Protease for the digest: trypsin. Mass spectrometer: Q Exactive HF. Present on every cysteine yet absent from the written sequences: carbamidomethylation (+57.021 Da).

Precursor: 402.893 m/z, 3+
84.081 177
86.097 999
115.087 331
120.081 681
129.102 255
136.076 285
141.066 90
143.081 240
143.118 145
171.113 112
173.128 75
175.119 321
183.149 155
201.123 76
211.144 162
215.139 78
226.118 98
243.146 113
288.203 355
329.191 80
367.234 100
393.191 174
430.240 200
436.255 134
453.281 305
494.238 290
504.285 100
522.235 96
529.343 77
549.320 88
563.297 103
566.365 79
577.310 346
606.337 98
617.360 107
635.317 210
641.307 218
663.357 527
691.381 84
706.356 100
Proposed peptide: NKPIIFTM(ox)AR (confidence 0.50) / NKPILFTM(ox)AR (confidence 0.50)
Leucine and isoleucine cannot be told apart here.
Measured neutral mass: 1205.657 Da
Labelled peaks, assuming the first: 84.081 = imm. K-NH3; 86.097 = imm. L/I; 120.081 = imm. F; 175.119 = y1+; 183.149 = int PI-CO; 211.144 = int PI; 226.118 = b2-NH3+; 243.146 = b2+; 329.191 = y3-CH4SO+; 393.191 = y3+; 430.240 = y4-CH4SO+; 436.255 = b4-NH3+; 453.281 = b4+; 494.238 = y4+; 566.365 = b5+; 577.310 = y5-CH4SO+; 641.307 = y5+